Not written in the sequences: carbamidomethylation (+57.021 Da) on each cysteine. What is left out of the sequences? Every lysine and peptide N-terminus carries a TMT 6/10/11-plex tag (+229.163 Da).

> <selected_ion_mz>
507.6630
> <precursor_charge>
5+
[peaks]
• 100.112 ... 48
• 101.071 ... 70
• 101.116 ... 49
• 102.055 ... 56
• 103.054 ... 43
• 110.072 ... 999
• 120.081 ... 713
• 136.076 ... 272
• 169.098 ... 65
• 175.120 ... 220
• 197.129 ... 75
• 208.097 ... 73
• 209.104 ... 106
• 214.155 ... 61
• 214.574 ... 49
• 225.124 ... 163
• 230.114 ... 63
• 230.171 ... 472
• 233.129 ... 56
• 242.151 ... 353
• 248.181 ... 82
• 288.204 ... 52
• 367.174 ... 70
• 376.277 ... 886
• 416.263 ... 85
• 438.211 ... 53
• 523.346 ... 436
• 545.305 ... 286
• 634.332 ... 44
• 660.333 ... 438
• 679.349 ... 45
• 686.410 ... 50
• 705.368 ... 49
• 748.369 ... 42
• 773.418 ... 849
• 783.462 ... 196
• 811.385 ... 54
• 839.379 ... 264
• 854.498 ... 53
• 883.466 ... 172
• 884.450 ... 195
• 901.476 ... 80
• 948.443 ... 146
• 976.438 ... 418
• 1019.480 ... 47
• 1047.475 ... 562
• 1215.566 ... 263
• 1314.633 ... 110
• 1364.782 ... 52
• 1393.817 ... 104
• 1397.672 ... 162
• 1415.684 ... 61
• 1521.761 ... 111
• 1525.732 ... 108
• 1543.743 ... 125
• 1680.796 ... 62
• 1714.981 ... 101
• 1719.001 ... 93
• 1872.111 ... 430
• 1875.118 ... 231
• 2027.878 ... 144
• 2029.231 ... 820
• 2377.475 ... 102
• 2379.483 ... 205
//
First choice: STSSSCHAPAVTQHAPYFK
Match confidence: confident, 99%
Modified residues: only the fixed ones; Calculated mass: 2533.2789 Da; Precursor error: -0.1 ppm; Intensity explained: 54%; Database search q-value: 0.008; From protein: Thioredoxin-dependent peroxide reductase, mitochondrial (PRDX3, P30048); Residues: 55-73; Protein's organism: Homo sapiens; Measured neutral mass: 2533.279 Da; Peptide ends: one end was not made by the enzyme
Fragment matches: 376.277 (y1), 523.346 (y2), 686.410 (y3), 783.462 (y4), 854.498 (y5), 679.349 (b5), 839.379 (b6), 976.438 (b7), 1047.475 (b8), 1215.566 (b10), 1314.633 (b11), 1415.684 (b12), 1543.743 (b13), 1680.796 (b14), 1397.672 (b12-H2O), 1525.732 (b13-H2O), 811.385 (a6), 948.443 (a7), 1019.480 (a8), 634.332 (p^4+), 169.098 (internal AP), 209.104 (internal HA), 230.114 (internal TQ), 367.174 (internal TQH), 438.211 (internal TQHA), 101.071 (Imm-Q), 110.072 (Imm-H), 120.081 (Imm-F), 136.076 (Imm-Y), 230.171 (whole tag)

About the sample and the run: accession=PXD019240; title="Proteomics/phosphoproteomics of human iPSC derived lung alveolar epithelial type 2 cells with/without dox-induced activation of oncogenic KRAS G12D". Species of origin: Homo sapiens. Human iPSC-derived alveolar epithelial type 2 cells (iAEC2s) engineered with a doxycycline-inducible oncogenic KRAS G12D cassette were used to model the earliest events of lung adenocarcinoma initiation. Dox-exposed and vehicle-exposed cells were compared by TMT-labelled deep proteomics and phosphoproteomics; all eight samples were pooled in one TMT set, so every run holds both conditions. The sample: strain: iPSC line with NKX2-1 GFP and SFTPC tdTomato reporters; material: iPSC-derived alveolar epithelial type 2 cells; genotype: doxycycline-inducible KRAS G12D in AAVS1; extract: whole proteome; tmt mix: doxycycline vs vehicle. The proteins were cleaved with trypsin. Data were collected on Q Exactive HF-X. Peaks come from MaxQuant's processed lists, in which most multiply charged fragments are given as 1+.